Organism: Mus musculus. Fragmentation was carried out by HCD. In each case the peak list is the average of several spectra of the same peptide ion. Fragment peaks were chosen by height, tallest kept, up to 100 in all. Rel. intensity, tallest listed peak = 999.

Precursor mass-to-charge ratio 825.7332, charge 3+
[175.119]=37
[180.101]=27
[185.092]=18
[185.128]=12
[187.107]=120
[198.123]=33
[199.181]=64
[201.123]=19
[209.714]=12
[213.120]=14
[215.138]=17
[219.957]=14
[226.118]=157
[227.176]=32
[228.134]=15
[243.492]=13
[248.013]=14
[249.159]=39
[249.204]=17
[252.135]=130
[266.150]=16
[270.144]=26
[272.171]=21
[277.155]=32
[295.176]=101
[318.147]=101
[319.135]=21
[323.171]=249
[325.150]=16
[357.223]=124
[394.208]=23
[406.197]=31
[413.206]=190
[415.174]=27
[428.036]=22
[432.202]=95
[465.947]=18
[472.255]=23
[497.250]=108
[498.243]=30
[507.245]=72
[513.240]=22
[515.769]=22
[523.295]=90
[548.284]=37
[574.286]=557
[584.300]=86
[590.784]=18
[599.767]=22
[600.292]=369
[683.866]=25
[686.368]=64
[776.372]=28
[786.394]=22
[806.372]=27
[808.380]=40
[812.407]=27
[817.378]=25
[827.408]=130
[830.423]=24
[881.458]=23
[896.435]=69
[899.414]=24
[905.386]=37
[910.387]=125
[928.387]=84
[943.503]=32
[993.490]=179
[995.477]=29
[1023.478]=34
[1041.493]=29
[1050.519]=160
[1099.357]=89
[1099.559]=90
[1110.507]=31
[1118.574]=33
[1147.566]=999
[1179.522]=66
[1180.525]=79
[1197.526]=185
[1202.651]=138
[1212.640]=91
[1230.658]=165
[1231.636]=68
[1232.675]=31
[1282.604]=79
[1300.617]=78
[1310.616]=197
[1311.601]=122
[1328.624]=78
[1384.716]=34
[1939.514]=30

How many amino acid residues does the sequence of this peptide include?
A total of 23 residues.

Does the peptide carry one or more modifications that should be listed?
Yes. What should be reported: phosphorylation on S5 and carbamidomethylation on C22.

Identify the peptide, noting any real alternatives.
LSRPS(ph)YGSISSLPGPAPQPAPC(cam)R [95%]

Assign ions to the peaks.
175.119 -> y1, 198.123 -> int(PQ-CO), 201.123 -> b2, 226.118 -> int(PQ), 252.135 -> int(PGP), 266.150 -> int(PAP), 323.171 -> int(PQP), 357.223 -> b3, 394.208 -> int(PAPQ), 413.206 -> y7++, 415.174 -> y3-NH3, 432.202 -> y3, 472.255 -> b9-H3PO4++, 497.250 -> y9++, 515.769 -> b10-H3PO4++, 523.295 -> b5-H3PO4, 548.284 -> int(PGPAPQ), 574.286 -> y11++, 599.767 -> b11-NH3++, 600.292 -> y5, 686.368 -> b6-H3PO4, 808.380 -> y7-NH3, 817.378 -> b16-NH3++, 830.423 -> b8-H3PO4, 896.435 -> y8, 910.387 -> b8-H2O, 928.387 -> b8, 943.503 -> b9-H3PO4, 993.490 -> y9, 1050.519 -> y10, 1110.507 -> b10-H2O, 1147.566 -> y11, 1197.526 -> b11-H2O, 1230.658 -> b12-H3PO4, 1300.617 -> a12, 1310.616 -> b12-H2O, 1311.601 -> b12-NH3, 1328.624 -> b12, 1384.716 -> b14-H3PO4

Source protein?
Natural resistance-associated macrophage protein 1 (Slc11a1, P41251), residues 10 to 32.

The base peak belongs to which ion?
The peak at m/z 1147.566 is y11: the last 11 residues (PGPAPQPAPCR), charge 1+.